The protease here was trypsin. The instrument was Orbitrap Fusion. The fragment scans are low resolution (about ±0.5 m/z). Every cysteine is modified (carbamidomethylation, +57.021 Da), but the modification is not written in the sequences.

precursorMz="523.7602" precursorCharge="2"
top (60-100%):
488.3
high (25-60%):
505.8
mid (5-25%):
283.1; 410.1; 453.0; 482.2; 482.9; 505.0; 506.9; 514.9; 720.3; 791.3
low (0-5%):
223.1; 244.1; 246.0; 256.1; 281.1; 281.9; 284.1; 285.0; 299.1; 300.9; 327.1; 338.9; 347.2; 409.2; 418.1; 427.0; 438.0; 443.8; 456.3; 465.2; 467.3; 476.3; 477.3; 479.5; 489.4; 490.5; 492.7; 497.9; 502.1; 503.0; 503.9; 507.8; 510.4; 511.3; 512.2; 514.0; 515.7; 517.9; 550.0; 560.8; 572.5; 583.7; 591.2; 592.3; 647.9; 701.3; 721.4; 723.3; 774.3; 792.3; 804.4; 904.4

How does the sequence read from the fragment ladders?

Precursor: m/z 523.7602; charge: 2+; neutral mass: 1045.506 Da.

y series, C-terminal residue first, counted from water plus a proton (19.018):
y ion 476.3: +457.3 = a gap, left open
y ion 591.2: +114.9 = D
y ion 720.3: +129.1 = E
y ion 791.3: +71.0 = A
y ion 904.4: +113.1 = L/I
Subtracting the last y ion from MH+: 142.1 = a gap consistent with A + A

b ladder (N-terminus first), start = proton (1.007):
b ion 256.1: +255.1 = possibly R + V
b ion 327.1: +71.0 = A

Combined: (142.1 Da)LAED(457.3 Da). These steps give only the mass of each gap. L = Leu or Ile.

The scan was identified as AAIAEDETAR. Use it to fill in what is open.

- AA: calculated 142.074, observed 142.1
- ETAR: calculated 457.228, observed 457.3
Calculated mass 1045.504 Da; observed 1045.506 Da.

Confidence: 0.99
Interpreted peaks: y9^2 488.3, y8^2 453.0, y6 720.3, y7 791.3, parent-18^2 514.9, b4 327.1, y8 904.4, y7 M+1 792.3, y6 M+1 721.4, y5 591.2, a4 299.1, b3 256.1, y4 476.3